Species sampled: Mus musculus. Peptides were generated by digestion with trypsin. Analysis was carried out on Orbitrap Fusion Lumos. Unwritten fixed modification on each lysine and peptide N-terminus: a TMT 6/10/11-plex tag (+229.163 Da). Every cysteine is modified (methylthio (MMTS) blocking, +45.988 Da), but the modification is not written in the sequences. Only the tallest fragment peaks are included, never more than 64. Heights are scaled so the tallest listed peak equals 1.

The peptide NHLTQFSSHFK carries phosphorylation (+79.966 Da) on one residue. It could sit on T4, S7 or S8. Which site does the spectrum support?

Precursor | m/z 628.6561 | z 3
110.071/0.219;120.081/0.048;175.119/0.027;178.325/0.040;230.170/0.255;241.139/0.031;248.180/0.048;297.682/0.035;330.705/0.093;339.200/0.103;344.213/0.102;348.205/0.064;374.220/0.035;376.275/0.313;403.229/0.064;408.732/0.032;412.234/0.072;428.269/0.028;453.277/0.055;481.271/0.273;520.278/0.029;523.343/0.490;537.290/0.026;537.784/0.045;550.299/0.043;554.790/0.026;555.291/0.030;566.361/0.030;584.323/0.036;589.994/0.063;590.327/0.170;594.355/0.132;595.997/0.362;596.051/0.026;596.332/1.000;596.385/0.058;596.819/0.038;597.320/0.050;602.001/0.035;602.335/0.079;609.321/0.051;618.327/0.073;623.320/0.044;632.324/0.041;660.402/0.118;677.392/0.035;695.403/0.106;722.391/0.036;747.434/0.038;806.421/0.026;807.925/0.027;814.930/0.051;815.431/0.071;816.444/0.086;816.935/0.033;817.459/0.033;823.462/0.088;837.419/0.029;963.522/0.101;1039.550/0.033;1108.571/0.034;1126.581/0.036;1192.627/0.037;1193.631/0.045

Evidence: y4(2+) at 374.220 and y4 at 747.434. Fits S7. Does not fit S8. Compatible with b5(2+) at 412.234, b4 at 695.403 and b5 at 823.462: S7. Not compatible: T4. The modification sits at S7, so the peptide is NHLTQFS(ph)SHFK.

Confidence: 0.99
Fragment ions:
376.275,y1
523.343,y2
660.402,y3
330.705,y3(2+)
747.434,y4
374.220,y4(2+)
344.213,b1
481.271,b2
241.139,b2(2+)
594.355,b3
297.682,b3(2+)
695.403,b4
348.205,b4(2+)
823.462,b5
412.234,b5(2+)
408.732,y5-H3PO4(2+)
963.522,y6-H3PO4
1192.627,y8-H3PO4
596.819,y8-H3PO4(2+)
677.392,b4-H2O
339.200,b4-H2O(2+)
403.229,b5-H2O(2+)
1039.550,b7-H3PO4
520.278,b7-H3PO4(2+)
1126.581,b8-H3PO4
632.324,b9-H3PO4(2+)
453.277,a2
566.361,a3
595.997,p-H3PO4(3+)
110.071,imm. H
120.081,imm. F
230.170,cleaved tag
597.320,y8-H3PO4(2+) isotope
1193.631,y8-H3PO4 isotope